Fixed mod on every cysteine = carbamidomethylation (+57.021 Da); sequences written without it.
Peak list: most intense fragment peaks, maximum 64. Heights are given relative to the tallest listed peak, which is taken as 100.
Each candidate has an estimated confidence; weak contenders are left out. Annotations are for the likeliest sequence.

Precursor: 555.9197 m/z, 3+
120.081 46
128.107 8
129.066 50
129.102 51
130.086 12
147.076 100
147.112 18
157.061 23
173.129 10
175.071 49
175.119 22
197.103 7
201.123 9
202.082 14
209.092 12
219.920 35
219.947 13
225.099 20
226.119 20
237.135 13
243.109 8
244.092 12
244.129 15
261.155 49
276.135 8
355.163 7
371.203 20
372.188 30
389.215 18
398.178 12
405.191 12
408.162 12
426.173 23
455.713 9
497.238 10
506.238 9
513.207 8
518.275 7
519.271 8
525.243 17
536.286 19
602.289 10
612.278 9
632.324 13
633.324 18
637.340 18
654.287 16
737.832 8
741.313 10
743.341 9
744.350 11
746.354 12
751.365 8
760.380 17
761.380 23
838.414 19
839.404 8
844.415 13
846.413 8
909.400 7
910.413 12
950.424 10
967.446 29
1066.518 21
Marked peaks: immonium F (120.081), y1-18 (129.102), y1-17 (130.086), a2 (147.076), y1 (147.112), b2-18 (157.061), b2 (175.071), internal SH-28 (197.103), internal SN (202.082), internal SH (225.099), internal HV (237.135), internal QN (243.109), b3-18 (244.092), y2-17 (244.129), y2 (261.155), internal FQ (276.135), y3-18 (371.203), y3-17 (372.188), y3 (389.215), internal SNSH (426.173), y4-18 (518.275), y9-17^2 (525.243), y4 (536.286), y10^2 (602.289), y5 (637.340), y13-17^2 (737.832), y13^2 (746.354), y6 (751.365), y7 (838.414), y8-17 (950.424), y8 (967.446), y9 (1066.518)
Peptide matches:
1. SSSNSHVESNTFQNK [99%]
PTMs: none
Formula: C67H104N22O28
Theoretical neutral mass: 1664.7390 Da
Precursor error: -1.1 ppm
Matched intensity: 62%
Organism: Plasmodium falciparum
Neutral mass: 1664.737 Da
Order not fixed by the main ion series: S3-S5

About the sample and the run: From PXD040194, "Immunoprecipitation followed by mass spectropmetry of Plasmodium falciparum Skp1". The origin of the sample is Plasmodium falciparum 3D7. The digesting enzyme was trypsin. Instrument = Q Exactive HF; fragmentation = HCD.